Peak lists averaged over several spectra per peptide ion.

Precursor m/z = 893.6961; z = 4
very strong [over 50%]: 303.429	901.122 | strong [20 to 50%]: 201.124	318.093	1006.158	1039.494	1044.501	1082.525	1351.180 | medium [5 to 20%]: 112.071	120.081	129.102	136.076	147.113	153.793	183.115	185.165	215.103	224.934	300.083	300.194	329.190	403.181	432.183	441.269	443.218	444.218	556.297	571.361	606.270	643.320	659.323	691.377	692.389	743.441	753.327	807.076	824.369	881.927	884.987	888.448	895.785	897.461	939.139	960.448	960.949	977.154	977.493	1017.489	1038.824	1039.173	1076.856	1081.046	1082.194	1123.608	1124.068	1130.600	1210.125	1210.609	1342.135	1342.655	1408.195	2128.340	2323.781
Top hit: IDVLDSDIPADTGVKIGTPFSDLYSKAFGNC(+57.02)QK (prob. 0.90)
Monoisotopic mass: 3570.7552 Da
Intensity explained: 61%
Cleavages seen: 13 of 32
From protein: Uncharacterized protein YfeY (yfeY, P76537)
Location: 107-139
Residues whose order the peaks leave open: I1-V3, D7-I8, P9-A10, D11-G13, K15-I16, G17-K26, G29-Q32
Fragment ions:
immonium F	120.08
y1-H2O	129.10
immonium Y	136.08
y1	147.11
a2	201.12
internal DV	215.10
internal DSD-H2O	300.08
a3	300.19
internal DSD	318.09
b4	441.27
internal DVLD	443.22
b5	556.30
y5	606.27
b6	643.32
y6	753.33
y7	824.37
b18-NH3^2	897.46
y25^3	901.12
y17^2	960.45
y17^2 13C	960.95
y27^3	977.15
y27^3 13C	977.49
y28^3	1006.16
b10	1039.49
y29^3	1044.50
y19^2	1081.05
y30^3	1082.19
y30^3 13C	1082.53
y20^2	1130.60
y25-H2O^2	1342.14
y25-NH3^2	1342.66
y25^2	1351.18

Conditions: The sample was taken from Escherichia coli. Which fragmentation method? HCD.